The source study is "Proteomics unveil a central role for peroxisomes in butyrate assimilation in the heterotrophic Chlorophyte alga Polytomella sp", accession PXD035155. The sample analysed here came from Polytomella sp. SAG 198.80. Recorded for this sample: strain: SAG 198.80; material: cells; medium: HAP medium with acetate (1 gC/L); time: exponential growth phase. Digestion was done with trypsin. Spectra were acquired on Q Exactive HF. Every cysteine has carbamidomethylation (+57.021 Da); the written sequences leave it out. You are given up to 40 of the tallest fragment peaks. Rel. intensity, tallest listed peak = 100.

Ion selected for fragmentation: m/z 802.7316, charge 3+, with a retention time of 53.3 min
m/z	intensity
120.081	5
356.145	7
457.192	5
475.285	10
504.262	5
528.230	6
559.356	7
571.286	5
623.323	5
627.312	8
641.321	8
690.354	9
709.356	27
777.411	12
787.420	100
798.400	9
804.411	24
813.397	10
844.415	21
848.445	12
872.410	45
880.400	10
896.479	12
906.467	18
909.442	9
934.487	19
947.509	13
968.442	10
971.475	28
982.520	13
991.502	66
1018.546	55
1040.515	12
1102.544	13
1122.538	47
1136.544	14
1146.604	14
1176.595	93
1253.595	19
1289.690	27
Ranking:
1. GASGQGLQNLNLMMGFPEETALK, 90%
Modified residues: none
Molecular formula: C103H168N28O34S2
Theoretical neutral mass: 2405.1719 Da
Mass error: +0.4 ppm
Share of listed intensity explained: 38%
Cleavages seen: 9 of 22
Protein: Probable N-acetyl-gamma-glutamyl-phosphate reductase, chloroplastic (PPAR00522_LOCUS6612, A0A7S0URU5)
Precursor neutral mass: 2405.173 Da
Order not shown by the fragments: G1-L7, Q8-N9, L10-N11, E18-K23
What each peak is:
120.081	5	imm. F
356.145	7	internal-PEE
457.192	5	internal-PEET
475.285	10	?
504.262	5	?
528.230	6	internal-PEETA
559.356	7	?
571.286	5	b7
623.323	5	?
627.312	8	?
641.321	8	?
690.354	9	y6
709.356	27	?
777.411	12	?
787.420	100	y7
798.400	9	?
804.411	24	?
813.397	10	b9
844.415	21	?
848.445	12	?
872.410	45	?
880.400	10	?
896.479	12	?
906.467	18	?
909.442	9	b10-NH3
934.487	19	y8
947.509	13	?
968.442	10	?
971.475	28	?
982.520	13	?
991.502	66	y9
1018.546	55	?
1040.515	12	b11
1102.544	13	?
1122.538	47	y10
1136.544	14	?
1146.604	14	?
1176.595	93	?
1253.595	19	y11
1289.690	27	?